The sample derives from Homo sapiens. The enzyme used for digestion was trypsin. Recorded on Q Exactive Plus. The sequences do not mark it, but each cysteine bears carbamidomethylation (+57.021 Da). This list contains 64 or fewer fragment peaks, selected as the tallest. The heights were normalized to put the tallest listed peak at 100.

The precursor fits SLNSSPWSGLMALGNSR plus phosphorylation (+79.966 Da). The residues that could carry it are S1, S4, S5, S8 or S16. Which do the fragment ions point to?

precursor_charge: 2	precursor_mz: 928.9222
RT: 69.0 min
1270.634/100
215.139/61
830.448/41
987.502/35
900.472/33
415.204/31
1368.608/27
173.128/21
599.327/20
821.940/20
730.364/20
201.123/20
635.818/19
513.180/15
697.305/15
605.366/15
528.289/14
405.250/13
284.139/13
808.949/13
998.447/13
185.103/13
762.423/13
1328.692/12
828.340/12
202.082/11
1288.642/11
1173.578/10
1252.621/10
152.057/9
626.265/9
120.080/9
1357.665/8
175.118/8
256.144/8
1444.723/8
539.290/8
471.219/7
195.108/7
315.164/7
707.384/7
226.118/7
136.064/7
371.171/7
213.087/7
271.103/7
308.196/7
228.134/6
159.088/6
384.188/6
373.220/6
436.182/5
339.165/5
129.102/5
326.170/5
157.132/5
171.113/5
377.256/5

The peptide is SLNSSPWSGLMALGNS[Phospho]R; the site is S16. Agreement with y4 at 513.180, y6 at 697.305 and y9 at 998.447 is found for S16 but not for S8. For y4 at 513.180, y6 at 697.305 and y12 at 1368.608, S16 gives a match and placement on S5 gives none. S16, not S4, is consistent with y4 at 513.180, y6 at 697.305 and y12 at 1368.608.

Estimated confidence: confident
Matched peaks: 171.113 int(GL); 173.128 a2; 175.118 y1; 201.123 b2; 202.082 int(NS); 228.134 int(LN); 256.144 int(PW-28); 284.139 int(PW); 315.164 b3; 371.171 int(SPW); 384.188 b4-18; 415.204 y4-98; 471.219 y8(2+); 513.180 y4; 528.289 y5-98; 599.327 y6-98; 626.265 y5; 635.818 y12-98(2+); 697.305 y6; 730.364 y7-98; 828.340 y7; 900.472 y9-98; 987.502 y10-98; 998.447 y9; 1173.578 y11-98; 1270.634 y12-98; 1357.665 y13-98; 1368.608 y12